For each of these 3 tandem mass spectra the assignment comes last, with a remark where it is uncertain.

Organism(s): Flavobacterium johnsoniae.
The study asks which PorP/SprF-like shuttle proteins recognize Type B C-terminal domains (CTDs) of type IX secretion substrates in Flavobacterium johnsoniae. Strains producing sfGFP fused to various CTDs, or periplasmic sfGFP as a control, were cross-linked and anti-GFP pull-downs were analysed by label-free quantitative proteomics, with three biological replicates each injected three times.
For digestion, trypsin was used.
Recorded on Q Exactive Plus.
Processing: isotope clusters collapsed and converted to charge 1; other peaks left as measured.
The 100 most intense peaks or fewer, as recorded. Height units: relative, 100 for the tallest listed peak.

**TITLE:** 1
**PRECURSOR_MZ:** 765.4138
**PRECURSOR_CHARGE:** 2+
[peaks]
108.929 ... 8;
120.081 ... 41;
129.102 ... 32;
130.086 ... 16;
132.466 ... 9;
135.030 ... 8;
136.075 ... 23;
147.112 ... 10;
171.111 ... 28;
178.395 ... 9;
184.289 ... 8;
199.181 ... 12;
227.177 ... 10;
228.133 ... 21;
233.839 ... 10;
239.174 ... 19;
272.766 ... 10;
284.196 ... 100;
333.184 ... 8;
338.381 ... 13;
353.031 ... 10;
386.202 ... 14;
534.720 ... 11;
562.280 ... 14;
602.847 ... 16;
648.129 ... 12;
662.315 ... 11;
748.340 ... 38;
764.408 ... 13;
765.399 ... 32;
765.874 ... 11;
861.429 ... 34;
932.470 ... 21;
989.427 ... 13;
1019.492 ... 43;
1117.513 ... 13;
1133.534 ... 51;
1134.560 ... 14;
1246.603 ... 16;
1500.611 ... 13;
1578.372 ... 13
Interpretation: GLLINSAIADTQAN(+0.98)K
Probability correct: 85%
Other contenders: GLLINSAIADTQ(+0.98)ANK (10%)
The site of the modification is ambiguous.
Explained intensity: 54%
Species: Flavobacterium johnsoniae
Peak identities for the leading candidate: y1 at 147.112; y5 at 562.280; y7 at 748.340; y8 at 861.429; y9 at 932.470; y10 at 1019.492; y11 at 1133.534; y12 at 1246.603; b2 at 171.111; b3 at 284.196; y1-H2O at 129.102; y1-NH3 at 130.086; internal IN at 228.133; internal INSA at 386.202

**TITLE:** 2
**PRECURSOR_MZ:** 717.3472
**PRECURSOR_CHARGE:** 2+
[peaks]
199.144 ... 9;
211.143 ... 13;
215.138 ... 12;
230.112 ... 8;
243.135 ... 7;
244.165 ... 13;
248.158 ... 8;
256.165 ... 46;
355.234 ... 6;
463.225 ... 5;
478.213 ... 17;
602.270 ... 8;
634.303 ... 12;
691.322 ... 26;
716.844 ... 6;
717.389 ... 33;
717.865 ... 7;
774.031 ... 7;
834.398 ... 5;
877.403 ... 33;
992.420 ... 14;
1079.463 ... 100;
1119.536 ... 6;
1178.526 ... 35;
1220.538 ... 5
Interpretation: GVVVSDWGGVN(+0.98)DTK
Probability correct: 95%
Explained intensity: 69%
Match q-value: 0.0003
Peak identities: y2 at 248.158; y4 at 478.213; y6 at 634.303; y7 at 691.322; y8 at 877.403; y9 at 992.420; y10 at 1079.463; y11 at 1178.526; b3 at 256.165; b4 at 355.234; internal VV at 199.144

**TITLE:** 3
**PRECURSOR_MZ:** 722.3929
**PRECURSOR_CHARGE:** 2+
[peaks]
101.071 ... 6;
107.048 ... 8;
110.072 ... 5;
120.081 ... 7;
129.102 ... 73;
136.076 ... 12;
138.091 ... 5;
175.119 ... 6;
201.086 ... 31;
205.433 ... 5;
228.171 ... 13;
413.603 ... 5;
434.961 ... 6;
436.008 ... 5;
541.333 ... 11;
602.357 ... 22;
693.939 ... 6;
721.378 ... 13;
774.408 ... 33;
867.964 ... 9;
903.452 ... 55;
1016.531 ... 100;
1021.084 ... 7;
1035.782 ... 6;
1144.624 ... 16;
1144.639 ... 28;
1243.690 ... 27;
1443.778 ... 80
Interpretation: AEVKLEGDTLVNR
Probability correct: 75%
Peak identities: y1 at 175.119; y5 at 602.357; y7 at 774.408; y8 at 903.452; y9 at 1016.531; y10 at 1144.639; y11 at 1243.690; b2 at 201.086; b5 at 541.333; parent at 1443.778; internal VK at 228.171